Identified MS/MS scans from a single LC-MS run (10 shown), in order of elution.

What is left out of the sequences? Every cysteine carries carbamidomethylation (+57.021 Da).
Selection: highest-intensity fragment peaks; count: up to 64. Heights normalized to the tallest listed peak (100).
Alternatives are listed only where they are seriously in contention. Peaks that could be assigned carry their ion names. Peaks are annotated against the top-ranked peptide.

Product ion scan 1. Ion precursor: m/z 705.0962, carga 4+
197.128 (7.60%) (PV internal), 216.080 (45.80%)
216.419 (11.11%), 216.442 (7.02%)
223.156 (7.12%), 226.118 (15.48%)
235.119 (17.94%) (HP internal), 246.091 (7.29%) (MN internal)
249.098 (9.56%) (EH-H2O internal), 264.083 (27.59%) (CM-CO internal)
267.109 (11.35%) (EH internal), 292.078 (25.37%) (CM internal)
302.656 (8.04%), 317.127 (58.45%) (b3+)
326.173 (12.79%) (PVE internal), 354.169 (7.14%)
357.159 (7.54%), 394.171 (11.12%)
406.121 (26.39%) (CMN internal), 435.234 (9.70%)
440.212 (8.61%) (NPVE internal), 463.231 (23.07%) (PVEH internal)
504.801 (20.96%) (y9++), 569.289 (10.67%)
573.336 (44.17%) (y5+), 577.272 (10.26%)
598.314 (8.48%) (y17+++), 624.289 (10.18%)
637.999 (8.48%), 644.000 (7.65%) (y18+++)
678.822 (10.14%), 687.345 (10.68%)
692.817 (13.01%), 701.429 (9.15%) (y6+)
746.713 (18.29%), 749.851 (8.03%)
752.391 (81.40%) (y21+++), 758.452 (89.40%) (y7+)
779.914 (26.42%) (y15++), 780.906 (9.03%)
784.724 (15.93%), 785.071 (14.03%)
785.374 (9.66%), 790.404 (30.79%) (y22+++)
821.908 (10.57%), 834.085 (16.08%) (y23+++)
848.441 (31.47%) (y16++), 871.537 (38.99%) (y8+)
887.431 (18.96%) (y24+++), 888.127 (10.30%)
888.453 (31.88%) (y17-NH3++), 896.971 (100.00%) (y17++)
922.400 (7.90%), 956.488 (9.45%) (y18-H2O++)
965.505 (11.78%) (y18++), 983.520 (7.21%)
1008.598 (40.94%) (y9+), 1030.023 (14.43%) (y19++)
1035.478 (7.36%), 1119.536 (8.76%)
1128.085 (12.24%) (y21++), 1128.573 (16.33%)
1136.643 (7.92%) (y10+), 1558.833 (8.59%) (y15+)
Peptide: GVCMNPVEHPHGGGNHQHIGKPSTIR picked at isotope +1
How sure: 98%

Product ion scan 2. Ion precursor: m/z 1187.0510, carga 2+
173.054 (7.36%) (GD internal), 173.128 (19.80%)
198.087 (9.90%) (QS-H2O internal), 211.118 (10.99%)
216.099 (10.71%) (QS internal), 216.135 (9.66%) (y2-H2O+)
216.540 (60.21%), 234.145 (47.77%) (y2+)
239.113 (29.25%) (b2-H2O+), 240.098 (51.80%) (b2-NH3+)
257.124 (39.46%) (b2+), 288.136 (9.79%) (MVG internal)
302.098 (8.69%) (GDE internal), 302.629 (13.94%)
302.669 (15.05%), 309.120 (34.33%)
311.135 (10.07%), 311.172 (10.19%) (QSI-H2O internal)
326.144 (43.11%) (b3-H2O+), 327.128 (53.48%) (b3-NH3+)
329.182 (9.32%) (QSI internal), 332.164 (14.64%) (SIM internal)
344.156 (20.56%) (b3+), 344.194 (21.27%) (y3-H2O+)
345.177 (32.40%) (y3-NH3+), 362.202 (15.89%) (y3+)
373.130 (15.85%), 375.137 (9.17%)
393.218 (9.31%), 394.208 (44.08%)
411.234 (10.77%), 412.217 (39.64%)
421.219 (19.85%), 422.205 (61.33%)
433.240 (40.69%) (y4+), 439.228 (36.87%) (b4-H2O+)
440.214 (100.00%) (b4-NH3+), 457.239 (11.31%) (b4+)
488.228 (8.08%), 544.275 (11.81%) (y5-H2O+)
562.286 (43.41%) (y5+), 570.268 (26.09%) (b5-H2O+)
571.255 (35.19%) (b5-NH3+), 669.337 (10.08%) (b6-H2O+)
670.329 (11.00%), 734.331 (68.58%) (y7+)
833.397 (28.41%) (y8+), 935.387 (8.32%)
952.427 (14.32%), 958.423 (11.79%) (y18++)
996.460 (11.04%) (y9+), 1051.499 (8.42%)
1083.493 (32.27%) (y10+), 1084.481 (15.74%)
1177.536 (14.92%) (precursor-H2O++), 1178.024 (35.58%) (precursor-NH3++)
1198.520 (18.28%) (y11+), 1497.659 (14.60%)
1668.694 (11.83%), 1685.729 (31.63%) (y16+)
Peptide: QQSIMVGMGNKDSYVGDEAQSK picked at isotope +1
How sure: 99%

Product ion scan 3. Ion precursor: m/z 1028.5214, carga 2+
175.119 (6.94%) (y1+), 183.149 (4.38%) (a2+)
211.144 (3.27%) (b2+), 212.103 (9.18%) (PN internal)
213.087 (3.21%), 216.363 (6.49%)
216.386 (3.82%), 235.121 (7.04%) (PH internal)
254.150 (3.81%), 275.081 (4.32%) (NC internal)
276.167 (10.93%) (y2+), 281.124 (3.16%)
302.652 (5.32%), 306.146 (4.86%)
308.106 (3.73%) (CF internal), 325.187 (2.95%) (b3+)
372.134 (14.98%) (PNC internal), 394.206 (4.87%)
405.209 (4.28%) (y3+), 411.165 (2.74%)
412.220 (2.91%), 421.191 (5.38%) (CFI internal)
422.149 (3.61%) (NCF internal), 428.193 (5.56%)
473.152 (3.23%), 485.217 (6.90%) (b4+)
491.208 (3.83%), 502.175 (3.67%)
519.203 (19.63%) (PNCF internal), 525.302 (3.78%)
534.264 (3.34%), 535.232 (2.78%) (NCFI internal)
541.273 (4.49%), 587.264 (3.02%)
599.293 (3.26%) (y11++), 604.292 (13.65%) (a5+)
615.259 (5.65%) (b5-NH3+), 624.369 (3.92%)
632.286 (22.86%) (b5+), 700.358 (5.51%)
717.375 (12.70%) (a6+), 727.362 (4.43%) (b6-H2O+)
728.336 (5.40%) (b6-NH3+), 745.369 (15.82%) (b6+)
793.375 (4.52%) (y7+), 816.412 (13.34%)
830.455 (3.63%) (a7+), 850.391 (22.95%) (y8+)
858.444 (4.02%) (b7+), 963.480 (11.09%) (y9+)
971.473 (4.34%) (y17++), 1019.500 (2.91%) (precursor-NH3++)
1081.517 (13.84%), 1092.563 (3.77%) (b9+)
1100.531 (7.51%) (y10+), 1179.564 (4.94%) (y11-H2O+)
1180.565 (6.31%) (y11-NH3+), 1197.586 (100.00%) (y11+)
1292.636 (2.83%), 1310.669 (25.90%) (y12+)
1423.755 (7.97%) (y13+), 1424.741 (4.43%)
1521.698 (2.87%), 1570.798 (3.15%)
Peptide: LPNCFILPHIGSATEETR picked at isotope +1
How sure: 99%

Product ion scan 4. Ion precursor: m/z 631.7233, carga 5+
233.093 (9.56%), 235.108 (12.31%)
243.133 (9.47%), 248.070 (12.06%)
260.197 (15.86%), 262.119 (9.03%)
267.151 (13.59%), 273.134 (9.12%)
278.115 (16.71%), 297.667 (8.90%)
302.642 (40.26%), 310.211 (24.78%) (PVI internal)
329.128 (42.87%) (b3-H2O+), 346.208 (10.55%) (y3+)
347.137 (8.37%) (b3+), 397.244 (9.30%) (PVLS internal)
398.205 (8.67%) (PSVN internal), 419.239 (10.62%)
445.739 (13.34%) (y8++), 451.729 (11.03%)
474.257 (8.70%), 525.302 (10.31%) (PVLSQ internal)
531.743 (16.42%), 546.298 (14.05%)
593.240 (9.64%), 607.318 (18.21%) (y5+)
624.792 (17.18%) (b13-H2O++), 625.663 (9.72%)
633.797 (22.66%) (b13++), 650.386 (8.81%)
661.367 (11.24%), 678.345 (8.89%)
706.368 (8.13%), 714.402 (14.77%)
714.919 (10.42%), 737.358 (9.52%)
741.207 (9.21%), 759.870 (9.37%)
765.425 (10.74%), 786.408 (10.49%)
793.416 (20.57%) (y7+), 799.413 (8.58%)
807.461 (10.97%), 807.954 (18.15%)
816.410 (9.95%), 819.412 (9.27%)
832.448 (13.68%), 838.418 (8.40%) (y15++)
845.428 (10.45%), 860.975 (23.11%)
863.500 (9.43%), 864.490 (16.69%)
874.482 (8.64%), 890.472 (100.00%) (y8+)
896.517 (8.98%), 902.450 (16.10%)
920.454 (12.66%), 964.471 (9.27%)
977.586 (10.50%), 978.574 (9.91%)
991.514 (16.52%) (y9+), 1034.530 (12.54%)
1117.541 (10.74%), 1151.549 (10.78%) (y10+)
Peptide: VSCPVIGGHSGNTIVPVLSQCTPSVNFAQK picked at isotope +1
How sure: 90%

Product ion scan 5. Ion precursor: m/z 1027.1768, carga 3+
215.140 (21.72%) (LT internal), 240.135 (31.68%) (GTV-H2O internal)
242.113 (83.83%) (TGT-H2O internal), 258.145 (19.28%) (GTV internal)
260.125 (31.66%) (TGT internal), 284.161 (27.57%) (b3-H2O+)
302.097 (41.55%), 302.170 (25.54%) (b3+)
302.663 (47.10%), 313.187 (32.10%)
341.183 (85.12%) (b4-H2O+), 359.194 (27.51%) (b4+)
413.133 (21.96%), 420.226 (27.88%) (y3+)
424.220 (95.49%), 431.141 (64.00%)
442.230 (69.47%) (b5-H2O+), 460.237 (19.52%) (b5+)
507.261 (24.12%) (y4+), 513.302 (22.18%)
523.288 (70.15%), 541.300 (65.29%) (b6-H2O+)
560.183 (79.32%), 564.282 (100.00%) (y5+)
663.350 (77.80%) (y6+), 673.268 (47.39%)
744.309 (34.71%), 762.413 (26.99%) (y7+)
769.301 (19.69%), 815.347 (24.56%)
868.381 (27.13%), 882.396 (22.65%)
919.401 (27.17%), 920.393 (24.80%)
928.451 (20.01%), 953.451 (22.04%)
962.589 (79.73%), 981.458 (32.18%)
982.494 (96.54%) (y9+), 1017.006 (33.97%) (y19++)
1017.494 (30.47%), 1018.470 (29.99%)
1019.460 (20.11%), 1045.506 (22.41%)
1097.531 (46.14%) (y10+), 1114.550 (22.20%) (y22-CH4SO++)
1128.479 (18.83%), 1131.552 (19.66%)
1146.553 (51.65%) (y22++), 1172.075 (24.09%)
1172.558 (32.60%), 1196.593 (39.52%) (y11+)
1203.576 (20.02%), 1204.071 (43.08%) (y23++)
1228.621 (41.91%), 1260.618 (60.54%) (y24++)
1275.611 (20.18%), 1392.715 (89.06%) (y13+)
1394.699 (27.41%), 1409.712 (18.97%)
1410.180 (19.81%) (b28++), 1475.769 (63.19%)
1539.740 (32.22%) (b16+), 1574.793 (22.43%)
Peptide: SLTGTVIDSGDGVTHVM[+15.9949]PVVDGYVVGSCIK picked at isotope +1
How sure: 99%

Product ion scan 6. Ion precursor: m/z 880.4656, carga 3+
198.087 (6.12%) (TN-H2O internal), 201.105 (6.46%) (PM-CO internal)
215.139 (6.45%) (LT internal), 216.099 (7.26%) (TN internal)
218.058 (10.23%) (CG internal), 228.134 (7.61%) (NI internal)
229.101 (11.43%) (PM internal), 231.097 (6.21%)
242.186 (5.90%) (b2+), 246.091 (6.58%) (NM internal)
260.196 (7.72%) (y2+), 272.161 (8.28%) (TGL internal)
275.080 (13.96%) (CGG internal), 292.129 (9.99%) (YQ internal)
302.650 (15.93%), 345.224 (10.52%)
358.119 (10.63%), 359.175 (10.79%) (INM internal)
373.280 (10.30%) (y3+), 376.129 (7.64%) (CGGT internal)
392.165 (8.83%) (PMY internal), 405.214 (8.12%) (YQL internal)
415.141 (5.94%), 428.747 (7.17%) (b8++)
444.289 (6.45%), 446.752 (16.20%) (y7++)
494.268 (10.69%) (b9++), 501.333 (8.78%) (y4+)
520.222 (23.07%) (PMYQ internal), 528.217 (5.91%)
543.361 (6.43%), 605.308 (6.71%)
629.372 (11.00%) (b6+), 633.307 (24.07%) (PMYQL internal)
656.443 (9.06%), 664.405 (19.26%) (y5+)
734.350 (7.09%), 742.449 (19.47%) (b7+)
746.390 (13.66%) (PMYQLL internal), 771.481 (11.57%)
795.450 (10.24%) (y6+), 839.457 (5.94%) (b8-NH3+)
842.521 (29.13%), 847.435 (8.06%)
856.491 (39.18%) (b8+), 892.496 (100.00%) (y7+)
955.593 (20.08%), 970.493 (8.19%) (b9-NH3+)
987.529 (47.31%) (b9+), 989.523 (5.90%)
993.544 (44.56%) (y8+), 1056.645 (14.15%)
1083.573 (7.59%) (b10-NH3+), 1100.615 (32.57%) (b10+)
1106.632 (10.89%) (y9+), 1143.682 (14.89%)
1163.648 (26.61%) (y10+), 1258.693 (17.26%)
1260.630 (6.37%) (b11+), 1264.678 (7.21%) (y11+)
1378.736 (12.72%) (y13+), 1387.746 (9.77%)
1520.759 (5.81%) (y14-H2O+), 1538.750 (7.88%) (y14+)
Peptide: KLTATNINMICGGTGLTPMYQLLK picked at isotope +1
How sure: 99%

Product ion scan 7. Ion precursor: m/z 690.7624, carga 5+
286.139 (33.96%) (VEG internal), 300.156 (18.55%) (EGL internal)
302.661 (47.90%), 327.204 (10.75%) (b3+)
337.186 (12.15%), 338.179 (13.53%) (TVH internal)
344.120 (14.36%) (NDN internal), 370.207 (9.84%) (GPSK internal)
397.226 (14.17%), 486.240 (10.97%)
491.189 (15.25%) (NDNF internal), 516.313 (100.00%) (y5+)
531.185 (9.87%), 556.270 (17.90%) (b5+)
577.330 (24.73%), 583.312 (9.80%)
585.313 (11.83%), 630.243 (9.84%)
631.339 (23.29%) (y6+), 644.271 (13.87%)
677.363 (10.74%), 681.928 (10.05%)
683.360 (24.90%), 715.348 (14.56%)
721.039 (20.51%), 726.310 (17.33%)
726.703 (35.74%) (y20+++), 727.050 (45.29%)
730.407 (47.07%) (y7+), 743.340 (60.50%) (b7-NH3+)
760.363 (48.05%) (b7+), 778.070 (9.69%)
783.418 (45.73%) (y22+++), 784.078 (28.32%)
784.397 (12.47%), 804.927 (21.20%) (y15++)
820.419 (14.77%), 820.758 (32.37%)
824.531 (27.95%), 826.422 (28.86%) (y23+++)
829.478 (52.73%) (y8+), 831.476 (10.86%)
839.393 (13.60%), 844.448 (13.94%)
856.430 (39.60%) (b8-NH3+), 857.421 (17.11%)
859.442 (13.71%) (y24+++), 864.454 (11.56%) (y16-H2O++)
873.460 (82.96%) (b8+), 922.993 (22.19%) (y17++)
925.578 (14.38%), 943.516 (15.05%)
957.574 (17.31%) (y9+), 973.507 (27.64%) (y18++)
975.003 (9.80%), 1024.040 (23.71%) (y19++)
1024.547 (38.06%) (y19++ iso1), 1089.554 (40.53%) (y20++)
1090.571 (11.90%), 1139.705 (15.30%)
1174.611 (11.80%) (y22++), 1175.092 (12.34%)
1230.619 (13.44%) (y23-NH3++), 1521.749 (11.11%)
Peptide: VINDNFGIVEGLMTTVHSYTATQKVVDGPSKK picked at isotope +1
How sure: 99%

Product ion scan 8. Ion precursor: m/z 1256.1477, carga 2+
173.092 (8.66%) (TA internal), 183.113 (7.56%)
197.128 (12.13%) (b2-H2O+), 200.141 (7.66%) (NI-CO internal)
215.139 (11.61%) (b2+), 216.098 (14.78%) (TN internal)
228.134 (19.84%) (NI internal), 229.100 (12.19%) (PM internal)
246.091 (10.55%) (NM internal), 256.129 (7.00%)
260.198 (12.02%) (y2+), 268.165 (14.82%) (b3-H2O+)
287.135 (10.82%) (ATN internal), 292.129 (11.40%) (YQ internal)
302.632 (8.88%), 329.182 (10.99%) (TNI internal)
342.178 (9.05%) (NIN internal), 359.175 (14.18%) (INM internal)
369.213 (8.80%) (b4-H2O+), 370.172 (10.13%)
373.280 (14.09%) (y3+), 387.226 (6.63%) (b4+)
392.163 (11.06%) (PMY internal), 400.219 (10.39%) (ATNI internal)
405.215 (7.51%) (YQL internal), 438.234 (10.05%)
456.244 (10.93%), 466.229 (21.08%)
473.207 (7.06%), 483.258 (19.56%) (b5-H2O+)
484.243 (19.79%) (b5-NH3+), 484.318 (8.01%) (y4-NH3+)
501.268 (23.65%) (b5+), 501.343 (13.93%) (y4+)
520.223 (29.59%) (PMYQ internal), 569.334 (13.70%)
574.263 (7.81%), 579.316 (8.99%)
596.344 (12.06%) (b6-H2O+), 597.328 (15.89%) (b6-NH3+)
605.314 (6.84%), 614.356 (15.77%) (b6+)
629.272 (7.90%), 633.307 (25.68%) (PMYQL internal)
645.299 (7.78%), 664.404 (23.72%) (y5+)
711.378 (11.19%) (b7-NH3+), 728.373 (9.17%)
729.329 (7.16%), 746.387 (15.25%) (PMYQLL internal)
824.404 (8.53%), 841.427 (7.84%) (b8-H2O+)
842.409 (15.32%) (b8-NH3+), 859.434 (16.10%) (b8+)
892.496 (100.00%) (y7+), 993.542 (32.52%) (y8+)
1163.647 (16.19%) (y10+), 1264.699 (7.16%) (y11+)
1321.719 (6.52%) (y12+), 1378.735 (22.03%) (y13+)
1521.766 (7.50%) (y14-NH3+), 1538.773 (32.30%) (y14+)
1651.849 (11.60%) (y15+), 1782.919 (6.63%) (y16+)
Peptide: LTATNINMICGGTGLTPMYQLLK picked at isotope +1
How sure: 99%

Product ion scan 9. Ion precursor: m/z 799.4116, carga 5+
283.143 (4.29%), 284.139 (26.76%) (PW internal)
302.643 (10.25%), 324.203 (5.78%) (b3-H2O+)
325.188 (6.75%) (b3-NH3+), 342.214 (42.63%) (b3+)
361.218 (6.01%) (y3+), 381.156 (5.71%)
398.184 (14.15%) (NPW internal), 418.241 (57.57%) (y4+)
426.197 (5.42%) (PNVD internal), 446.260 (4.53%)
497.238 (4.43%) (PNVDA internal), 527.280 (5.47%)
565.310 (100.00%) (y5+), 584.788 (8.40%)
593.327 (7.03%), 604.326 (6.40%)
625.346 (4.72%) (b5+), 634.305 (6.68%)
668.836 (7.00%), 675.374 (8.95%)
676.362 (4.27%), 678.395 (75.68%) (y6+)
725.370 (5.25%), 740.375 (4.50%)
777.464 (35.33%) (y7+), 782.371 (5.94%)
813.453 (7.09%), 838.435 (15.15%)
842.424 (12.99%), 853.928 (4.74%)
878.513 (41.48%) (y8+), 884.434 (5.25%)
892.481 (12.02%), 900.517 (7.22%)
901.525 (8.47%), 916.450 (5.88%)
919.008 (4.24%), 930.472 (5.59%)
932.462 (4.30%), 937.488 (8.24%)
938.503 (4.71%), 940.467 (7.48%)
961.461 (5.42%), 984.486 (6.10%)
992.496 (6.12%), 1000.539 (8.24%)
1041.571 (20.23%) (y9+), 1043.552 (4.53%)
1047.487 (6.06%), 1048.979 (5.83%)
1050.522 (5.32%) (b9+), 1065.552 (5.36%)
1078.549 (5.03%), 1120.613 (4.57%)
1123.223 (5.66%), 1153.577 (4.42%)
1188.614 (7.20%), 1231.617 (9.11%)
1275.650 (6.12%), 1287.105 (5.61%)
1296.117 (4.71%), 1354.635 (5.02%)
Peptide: VKNPWPNVDAHSGVLLQHFGMKEMSFYTVLFGVSR picked at isotope +2
How sure: 90%

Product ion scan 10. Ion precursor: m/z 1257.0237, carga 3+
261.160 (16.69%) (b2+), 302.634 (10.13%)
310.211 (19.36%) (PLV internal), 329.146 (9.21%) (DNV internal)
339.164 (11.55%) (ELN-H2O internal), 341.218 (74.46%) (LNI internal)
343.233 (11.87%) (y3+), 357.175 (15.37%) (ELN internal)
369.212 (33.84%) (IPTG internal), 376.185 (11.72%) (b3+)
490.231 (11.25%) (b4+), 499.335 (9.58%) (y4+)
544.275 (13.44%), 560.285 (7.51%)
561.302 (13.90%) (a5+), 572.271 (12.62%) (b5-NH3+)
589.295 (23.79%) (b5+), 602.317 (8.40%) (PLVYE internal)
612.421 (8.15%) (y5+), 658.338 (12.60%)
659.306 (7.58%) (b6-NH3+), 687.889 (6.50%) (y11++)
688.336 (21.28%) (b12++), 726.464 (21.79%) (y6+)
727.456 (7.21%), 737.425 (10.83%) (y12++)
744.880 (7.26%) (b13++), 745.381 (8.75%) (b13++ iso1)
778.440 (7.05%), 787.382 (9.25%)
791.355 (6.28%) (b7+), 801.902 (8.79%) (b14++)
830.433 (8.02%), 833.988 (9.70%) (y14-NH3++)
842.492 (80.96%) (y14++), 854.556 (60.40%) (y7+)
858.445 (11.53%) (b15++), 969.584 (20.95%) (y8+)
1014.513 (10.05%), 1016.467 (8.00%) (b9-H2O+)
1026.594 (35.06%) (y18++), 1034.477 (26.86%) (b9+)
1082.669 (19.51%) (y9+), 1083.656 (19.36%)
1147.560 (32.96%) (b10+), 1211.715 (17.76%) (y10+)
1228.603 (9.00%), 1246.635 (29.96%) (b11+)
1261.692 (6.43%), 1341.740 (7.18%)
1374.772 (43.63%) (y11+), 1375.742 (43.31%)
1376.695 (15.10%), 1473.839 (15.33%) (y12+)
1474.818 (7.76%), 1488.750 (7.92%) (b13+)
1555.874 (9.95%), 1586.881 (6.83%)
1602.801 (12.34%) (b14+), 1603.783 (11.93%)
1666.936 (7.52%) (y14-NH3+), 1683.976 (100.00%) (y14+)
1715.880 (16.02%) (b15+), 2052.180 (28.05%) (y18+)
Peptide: FLDNVSDKDIVELNIPTGIPLVYELDKNLRPVK picked at isotope +2
How sure: 98%

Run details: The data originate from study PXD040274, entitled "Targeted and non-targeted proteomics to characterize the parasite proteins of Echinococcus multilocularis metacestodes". This sample is of Echinococcus multilocularis origin. Recorded for this sample: material: metacestode vesicle tissue; method: nanoLC C18, Q Exactive, data-dependent label-free. The protein sample was treated with trypsin for digestion. The technique used to fragment the peptides was HCD.